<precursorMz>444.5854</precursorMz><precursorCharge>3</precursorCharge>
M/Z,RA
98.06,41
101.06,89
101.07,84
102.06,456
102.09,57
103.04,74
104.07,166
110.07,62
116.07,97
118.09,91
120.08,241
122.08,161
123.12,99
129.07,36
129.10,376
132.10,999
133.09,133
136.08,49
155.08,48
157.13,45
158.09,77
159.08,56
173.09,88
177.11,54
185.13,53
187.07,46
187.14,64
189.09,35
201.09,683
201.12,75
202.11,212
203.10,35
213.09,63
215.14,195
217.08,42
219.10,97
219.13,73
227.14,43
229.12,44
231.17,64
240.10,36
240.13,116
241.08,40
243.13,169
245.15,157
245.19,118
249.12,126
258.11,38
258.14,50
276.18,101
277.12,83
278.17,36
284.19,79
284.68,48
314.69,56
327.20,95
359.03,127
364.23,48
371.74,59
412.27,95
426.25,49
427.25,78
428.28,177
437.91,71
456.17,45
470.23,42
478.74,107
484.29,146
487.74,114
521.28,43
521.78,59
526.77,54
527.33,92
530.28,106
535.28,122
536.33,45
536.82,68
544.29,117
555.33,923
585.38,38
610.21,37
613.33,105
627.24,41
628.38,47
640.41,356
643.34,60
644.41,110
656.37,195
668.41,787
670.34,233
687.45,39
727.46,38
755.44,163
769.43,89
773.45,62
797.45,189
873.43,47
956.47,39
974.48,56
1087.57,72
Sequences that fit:
#1 KEKTEQETLLL: 99%
Modifications: none | Elemental formula: C58H102N14O21 | Share of listed intensity explained: 20% | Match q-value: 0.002 | Measured neutral mass: 1330.734 Da | Stretches of unproven order: K1-E2, K3-E7
Peak identities: imm Q (101.07) | imm E (102.06) | y(1) (132.10) | b(2)-18 (240.13) | y(2) (245.19) | b(2) (258.14) | b(8)-18(2+) (478.74) | b(8)(2+) (487.74) | b(9)-18(2+) (535.28) | b(9)(2+) (544.29) | b(7) (873.43) | b(8)-18 (956.47) | b(8) (974.48) | b(9) (1087.57)

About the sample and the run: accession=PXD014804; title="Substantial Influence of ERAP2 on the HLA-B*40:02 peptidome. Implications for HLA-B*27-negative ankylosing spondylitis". Sample organism: Homo sapiens. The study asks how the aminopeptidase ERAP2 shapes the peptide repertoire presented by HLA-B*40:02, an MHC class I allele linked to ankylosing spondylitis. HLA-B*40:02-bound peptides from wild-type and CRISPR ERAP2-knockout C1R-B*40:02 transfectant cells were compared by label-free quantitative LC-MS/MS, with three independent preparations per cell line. Sample conditions: strain: HMy2.C1R transfected with HLA-B*40:02; material: B lymphoblastoid cells; extract: HLA class I-bound peptides (W6/32 immunoaffinity, acid elution). Which protease was used? None; the peptides were measured undigested. The instrument in this experiment was Q Exactive; ions were fragmented by HCD.